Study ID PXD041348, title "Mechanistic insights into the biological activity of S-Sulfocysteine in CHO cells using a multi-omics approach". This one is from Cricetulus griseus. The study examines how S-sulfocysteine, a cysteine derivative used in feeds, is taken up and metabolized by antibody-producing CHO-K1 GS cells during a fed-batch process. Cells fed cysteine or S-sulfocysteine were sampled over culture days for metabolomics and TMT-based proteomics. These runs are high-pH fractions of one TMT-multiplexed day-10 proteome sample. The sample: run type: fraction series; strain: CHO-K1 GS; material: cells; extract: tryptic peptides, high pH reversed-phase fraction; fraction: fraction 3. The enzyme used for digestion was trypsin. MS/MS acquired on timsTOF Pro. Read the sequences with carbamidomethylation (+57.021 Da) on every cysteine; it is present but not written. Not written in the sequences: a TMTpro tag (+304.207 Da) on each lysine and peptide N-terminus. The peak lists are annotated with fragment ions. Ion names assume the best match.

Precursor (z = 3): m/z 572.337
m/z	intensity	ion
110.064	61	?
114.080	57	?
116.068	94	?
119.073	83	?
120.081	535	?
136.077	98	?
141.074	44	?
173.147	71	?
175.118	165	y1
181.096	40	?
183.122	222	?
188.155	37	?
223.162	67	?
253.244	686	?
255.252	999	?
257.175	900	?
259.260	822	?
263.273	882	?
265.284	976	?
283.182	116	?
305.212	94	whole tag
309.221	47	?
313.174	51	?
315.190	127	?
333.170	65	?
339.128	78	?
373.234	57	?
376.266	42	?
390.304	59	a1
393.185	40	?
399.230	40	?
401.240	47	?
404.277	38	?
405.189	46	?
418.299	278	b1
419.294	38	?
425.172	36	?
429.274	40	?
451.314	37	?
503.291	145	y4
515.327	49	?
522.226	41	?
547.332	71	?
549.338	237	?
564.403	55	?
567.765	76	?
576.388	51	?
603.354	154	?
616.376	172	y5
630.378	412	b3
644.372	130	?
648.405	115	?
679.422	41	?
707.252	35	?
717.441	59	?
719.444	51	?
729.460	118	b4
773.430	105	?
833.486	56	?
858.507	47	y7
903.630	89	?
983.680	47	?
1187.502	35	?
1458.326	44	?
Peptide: LPDVQELITQVR
ID confidence: fairly high
PTMs: only the fixed ones | Elemental formula: C70[13C]7H132N18[15N]2O23 | Calculated monoisotopic mass: 1713.9950 Da | Bonds covered: 7 of 11 | Precursor neutral mass: 1713.989 Da | Order taken from the database: P2-D3, E6-L7, T9-V11